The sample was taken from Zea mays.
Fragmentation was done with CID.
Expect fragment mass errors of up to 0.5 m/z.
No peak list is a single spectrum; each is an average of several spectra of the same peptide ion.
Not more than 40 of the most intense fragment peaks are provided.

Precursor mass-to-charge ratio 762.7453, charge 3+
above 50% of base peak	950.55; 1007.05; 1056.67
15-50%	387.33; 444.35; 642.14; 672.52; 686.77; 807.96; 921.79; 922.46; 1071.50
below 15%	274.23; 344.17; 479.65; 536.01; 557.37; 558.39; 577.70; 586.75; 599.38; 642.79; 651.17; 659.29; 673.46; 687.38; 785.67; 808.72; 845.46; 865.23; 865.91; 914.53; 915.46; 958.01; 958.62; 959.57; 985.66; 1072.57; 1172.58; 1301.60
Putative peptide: [TMT6plex]-NPSADMLLTEAELDLGLVR 0.99
Intensity explained: 85%
Protein match: Fructokinase-2 (FRK2, Q6XZ78)
Protein positions: 123-141
Stretches of unproven order: P2-A4, D5-M6
Annotated peaks: y2 274.23, b1 344.17, y3 387.33, y4 444.35, y5 557.37, y5 isotope 558.39, b9++ 586.75, b4 599.38, y6 672.52, y6 isotope 673.46, b11++ 686.77, y7 785.67, b13++ 807.96, b6 845.46, b14++ 865.23, y8 914.53, y8 isotope 915.46, b15++ 921.79, b16++ 950.55, b7 958.62, b7 isotope 959.57, y9 985.66, b17++ 1007.05, b18++ 1056.67, b8 1071.50, b8 isotope 1072.57, b9 1172.58, b10 1301.60